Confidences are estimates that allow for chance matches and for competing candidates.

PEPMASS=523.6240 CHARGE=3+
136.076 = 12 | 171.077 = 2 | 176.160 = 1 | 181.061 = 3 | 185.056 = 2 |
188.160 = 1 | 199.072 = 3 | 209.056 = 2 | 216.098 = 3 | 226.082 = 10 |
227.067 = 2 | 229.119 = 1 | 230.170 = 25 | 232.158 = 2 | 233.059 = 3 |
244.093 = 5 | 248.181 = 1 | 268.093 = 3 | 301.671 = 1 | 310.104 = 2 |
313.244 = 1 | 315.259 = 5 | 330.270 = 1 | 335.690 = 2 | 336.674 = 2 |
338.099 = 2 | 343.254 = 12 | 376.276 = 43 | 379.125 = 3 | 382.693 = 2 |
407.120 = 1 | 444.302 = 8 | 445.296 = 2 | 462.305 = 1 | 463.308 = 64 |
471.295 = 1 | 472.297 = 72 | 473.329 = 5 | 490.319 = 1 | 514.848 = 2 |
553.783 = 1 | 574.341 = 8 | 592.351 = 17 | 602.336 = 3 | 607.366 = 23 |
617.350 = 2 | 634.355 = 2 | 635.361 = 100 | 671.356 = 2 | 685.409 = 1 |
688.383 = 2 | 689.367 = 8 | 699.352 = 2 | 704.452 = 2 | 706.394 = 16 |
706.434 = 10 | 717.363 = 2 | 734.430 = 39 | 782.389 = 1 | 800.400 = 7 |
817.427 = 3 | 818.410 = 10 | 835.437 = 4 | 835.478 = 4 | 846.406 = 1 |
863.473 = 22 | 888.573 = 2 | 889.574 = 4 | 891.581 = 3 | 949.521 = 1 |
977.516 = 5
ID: [TMT6plex]-LEYVENESK[TMT6plex] [near certain, 99%]
Modifications: a TMT 6/10/11-plex tag on the N-terminus and a TMT 6/10/11-plex tag on K9; Molecular formula: C64[13C]8H115N13[15N]2O23; Calculated mass: 1567.8499 Da; Share of listed intensity explained: 87%; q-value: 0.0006; Protein's organism: Drosophila melanogaster; Order not fixed by the main ion series: none
Identified fragments: 635.361 (b3) | 472.297 (b2) | 463.308 (y2) | 376.276 (y1) | 734.430 (b4) | 230.170 (whole tag) | 607.366 (a3) | 863.473 (b5) | 592.351 (y3) | 706.394 (y4) | 343.254 (b1) | 136.076 (imm. Y) | 226.082 (int(EN-H2O)) | 818.410 (y5-NH3) | 706.434 (a4) | 689.367 (y4-NH3) | 444.302 (a2) | 574.341 (y3-H2O) | 315.259 (a1) | 977.516 (b6) | 244.093 (int(EN)) | 835.437 (y5) | 835.478 (a5) | 817.427 (y5-H2O) | 216.098 (int(EN-CO)) | 445.296 (y2-H2O) | 232.158 (y2^2+) | 617.350 (b3-H2O) | 688.383 (y4-H2O) | 229.119 (int(VE)) | 949.521 (a6)

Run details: The sample was taken from Drosophila melanogaster. Recorded for this sample: run type: fraction series; strain: w1118; material: thorax (skeletal muscle), male; mixed conditions: age 1 week and 8 weeks; fraction: 9. Proteins were subjected to digestion with trypsin. These are HCD spectra acquired on Orbitrap Fusion.